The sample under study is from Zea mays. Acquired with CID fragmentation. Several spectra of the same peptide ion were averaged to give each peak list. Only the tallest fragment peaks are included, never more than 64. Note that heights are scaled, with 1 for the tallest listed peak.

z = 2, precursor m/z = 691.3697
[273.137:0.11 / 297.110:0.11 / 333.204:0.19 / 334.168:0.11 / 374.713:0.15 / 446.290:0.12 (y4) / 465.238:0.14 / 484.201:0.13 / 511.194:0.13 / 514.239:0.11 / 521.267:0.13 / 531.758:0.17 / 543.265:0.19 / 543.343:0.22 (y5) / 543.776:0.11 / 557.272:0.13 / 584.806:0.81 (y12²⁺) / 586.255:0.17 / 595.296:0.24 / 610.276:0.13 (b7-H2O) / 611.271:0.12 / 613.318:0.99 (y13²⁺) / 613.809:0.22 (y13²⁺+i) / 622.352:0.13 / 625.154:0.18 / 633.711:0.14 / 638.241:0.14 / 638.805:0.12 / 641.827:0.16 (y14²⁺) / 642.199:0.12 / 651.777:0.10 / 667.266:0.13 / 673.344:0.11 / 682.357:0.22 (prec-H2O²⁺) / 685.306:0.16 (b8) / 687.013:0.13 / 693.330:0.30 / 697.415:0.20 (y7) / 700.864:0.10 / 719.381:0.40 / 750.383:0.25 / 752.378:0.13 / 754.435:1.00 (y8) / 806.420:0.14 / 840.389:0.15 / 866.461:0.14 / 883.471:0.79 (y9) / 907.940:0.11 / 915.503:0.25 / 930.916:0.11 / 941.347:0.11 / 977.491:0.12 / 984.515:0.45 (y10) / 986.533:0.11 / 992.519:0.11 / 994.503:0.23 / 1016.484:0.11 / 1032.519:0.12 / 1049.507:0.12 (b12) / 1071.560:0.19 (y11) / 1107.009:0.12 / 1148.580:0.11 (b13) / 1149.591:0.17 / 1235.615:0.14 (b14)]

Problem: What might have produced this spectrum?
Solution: VGGPSTEGPGPIVSK
Probability correct: 99%
Other contenders: -

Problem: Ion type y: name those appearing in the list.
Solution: y4, y5, y7, y8, y9, y10, y11, y12, y13 and y14.